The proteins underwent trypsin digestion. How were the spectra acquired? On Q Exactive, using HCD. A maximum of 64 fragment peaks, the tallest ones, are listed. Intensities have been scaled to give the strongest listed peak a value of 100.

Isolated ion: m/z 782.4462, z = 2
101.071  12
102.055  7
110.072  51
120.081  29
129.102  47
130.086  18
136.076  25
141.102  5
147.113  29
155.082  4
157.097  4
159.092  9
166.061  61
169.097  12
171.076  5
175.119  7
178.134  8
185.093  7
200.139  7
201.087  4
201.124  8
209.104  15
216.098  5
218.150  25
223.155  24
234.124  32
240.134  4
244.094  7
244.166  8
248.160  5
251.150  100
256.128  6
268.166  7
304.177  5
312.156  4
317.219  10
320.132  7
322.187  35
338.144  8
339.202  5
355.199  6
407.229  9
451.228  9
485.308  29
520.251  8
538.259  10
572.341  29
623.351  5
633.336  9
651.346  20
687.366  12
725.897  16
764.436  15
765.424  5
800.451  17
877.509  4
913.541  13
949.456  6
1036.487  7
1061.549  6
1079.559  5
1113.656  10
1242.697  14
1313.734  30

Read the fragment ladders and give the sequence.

In neutral form, the 2+ precursor at m/z 782.4462 has a mass of 1562.878 Da.

y series, read from the C-terminus, starting from water plus a proton (19.018):
y1 147.113: +128.095 = K
y2 218.150: +71.037 = A
y3 317.219: +99.069 = V
y5 485.308: +168.089 = perhaps A + P (order unknown)
y6 572.341: +87.033 = S
y7 687.366: +115.025 = D
y8 800.451: +113.085 = L/I
y9 913.541: +113.090 = L/I
y11 1113.656: +200.115 = perhaps L/I + S, or T + V (order unknown)
y12 1242.697: +129.041 = E
y13 1313.734: +71.037 = A
The whole peptide (MH+) lies 250.15 above the last y ion, matching perhaps H + L/I (order unknown)

b ions: N-terminus first, starting mass one proton (1.007):
b2 251.150: +250.143 = perhaps H + L/I (order unknown)
b3 322.187: +71.037 = A
b4 451.228: +129.041 = E
b5 538.259: +87.031 = S
b6 651.346: +113.087 = L/I
b7 764.436: +113.090 = L/I
b8 877.509: +113.073 = L/I
b10 1079.559: +202.050 = perhaps D + S (order unknown)

Reading, N- to C-terminus: [250.143]AESLLLDS[168.089]VAK (unresolved stretches are given as masses). Any L could be I.

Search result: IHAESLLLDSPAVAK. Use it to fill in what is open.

IH accounts for the 250.143 gap (calc. 250.143).
PA accounts for the 168.089 gap (calc. 168.090).
The whole peptide comes to 1562.867 Da, against 1562.878 measured.

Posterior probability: 99%
Peak assignments: y1 (147.113) | y2 (218.150) | y3 (317.219) | y5 (485.308) | y6 (572.341) | y7 (687.366) | y8 (800.451) | y9 (913.541) | y11 (1113.656) | y12 (1242.697) | y13 (1313.734) | y14 2+ (725.897) | b2 (251.150) | b3 (322.187) | b4 (451.228) | b5 (538.259) | b6 (651.346) | b7 (764.436) | b8 (877.509) | b10 (1079.559) | y1-H2O (129.102) | y1-NH3 (130.086) | y2-H2O (200.139) | y2-NH3 (201.124) | b3-H2O (304.177) | b5-H2O (520.251) | b6-H2O (633.336) | b10-H2O (1061.549) | a2 (223.155) | a6 (623.351) | internal-PA-CO (141.102) | internal-SP-CO (157.097) | internal-PA (169.097) | internal-SP (185.093) | internal-AE (201.087) | internal-HA (209.104) | internal-SPA (256.128) | internal-PAV (268.166) | internal-HAE (338.144) | internal-PAVA (339.202) | internal-SPAV (355.199) | imm E (102.055) | imm H (110.072)